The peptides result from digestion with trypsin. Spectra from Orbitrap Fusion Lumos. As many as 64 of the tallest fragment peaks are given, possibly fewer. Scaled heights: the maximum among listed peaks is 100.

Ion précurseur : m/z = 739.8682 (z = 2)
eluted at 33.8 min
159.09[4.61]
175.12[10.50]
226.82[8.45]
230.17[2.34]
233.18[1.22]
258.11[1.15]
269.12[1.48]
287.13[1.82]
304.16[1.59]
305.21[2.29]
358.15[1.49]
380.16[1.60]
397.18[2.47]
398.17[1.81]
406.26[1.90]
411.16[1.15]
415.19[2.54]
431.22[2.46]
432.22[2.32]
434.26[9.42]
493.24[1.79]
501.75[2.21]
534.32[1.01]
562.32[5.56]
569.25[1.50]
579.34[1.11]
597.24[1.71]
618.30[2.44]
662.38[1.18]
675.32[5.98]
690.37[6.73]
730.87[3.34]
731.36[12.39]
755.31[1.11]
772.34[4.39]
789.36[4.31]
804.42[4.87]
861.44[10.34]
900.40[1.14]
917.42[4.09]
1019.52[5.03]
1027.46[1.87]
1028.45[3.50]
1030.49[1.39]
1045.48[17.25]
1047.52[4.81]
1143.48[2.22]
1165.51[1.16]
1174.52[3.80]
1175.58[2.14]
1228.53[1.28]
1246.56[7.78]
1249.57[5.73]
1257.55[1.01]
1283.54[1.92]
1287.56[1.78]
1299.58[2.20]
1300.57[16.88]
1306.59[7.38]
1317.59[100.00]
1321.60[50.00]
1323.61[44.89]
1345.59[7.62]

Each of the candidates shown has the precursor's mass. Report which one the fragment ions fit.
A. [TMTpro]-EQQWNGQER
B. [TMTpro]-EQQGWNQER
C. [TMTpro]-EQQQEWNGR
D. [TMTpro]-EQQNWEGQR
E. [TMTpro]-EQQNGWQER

E, [TMTpro]-EQQNGWQER.

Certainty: high
Ion assignments:
y8: 1045.48
p-NH3 2+: 731.36
y1: 175.12
b5: 861.44
b1: 434.26
b3: 690.37
y5: 675.32
b2: 562.32
a6: 1019.52
b4: 804.42
b6: 1047.52
immonium W: 159.09
y6-NH3: 772.34
y6: 789.36
y7: 917.42
y8-NH3: 1028.45
p-H2O 2+: 730.87
y3-NH3: 415.19
y4: 618.30
y3: 432.22
tag ion: 305.21
b7: 1175.58
a1: 406.26
y8-H2O: 1027.46
y2-NH3: 287.13
y2: 304.16
int NGW: 358.15
b6-NH3: 1030.49
a3: 662.38
y7-NH3: 900.40
a2: 534.32